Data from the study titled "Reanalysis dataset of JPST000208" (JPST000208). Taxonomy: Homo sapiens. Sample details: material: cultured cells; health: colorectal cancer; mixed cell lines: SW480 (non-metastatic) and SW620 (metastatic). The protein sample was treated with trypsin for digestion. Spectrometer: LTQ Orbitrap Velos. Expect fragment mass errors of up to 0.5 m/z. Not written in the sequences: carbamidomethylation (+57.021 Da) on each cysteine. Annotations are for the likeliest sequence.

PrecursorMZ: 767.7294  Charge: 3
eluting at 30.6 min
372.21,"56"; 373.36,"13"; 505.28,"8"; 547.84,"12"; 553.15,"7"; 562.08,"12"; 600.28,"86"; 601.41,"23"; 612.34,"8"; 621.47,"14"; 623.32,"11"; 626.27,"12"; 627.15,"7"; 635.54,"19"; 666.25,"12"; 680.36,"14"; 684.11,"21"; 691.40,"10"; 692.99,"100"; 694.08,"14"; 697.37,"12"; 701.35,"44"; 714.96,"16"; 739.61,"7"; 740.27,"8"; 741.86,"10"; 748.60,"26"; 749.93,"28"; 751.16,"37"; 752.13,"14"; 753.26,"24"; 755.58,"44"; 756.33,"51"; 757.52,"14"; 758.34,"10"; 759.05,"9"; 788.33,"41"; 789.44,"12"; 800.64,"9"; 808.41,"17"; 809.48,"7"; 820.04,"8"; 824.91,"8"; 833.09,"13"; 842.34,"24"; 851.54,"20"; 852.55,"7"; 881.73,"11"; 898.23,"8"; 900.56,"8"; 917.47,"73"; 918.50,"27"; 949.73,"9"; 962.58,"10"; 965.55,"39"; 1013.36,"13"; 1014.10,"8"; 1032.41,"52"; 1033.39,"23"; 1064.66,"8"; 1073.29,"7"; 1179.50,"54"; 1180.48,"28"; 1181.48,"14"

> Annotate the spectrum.
692.99 -> b(14)^2 | 600.28 -> y(5) | 917.47 -> y(8) | 372.21 -> b(3) | 1179.50 -> y(10) | 1032.41 -> y(9) | 701.35 -> y(6) | 788.33 -> y(7) | 965.55 -> y(19)^2 | 1180.48 -> y(10)+i | 918.50 -> y(8)+i | 842.34 -> b(17)-18^2 | 601.41 -> y(5)+i | 1033.39 -> y(9)+i | 851.54 -> b(17)^2 | 635.54 -> b(13)^2 | 808.41 -> b(8) | 680.36 -> b(7) | 1013.36 -> b(20)^2 or y(20)-18^2 | 373.36 -> b(3)+i | 626.27 -> b(13)-18^2 | 789.44 -> y(7)+i | 623.32 -> b(6) | 949.73 -> b(19)^2 | 1073.29 -> y(21)^2 | 809.48 -> b(8)+i

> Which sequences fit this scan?
1) RTNPPGGKGSGIFDESTPVQTR [confident]

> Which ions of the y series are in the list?
y5, y6, y7, y8, y9, y10, y19 and y21.